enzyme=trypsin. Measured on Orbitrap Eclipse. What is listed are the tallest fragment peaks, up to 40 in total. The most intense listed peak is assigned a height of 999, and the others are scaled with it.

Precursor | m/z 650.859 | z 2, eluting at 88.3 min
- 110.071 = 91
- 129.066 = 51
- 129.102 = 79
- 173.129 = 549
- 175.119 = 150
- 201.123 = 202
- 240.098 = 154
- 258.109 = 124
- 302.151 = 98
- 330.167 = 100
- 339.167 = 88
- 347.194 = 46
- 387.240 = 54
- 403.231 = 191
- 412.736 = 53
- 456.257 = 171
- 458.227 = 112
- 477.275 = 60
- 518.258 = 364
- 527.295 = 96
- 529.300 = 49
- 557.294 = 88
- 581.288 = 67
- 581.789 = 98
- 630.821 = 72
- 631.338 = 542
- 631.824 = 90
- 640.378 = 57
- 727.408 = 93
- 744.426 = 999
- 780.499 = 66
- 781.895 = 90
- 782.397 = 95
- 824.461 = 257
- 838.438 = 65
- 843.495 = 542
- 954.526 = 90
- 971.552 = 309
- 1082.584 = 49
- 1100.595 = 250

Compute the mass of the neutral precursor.
Using (m/z − 1.00728) × 2, the mass is 1299.703 Da.

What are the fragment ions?
173.129 = a2, 175.119 = y1, 201.123 = b2, 240.098 = int(EQ-H2O), 258.109 = int(EQ), 330.167 = b3, 403.231 = y3, 458.227 = b4, 477.275 = y8-H2O++, 518.258 = y4, 529.300 = a5, 557.294 = b5, 631.338 = y5, 744.426 = y6, 843.495 = y7, 954.526 = y8-NH3, 971.552 = y8, 1082.584 = y9-H2O, 1100.595 = y9

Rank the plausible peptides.
SLEQVLIDIDR (0.99)
Likely interfering peptide: HQQLSELTSHVPFGIVPSLAPSPR [z=4] - 456.257 = y4, 527.295 = y5, 640.378 = y6, 727.408 = y7, 824.461 = y8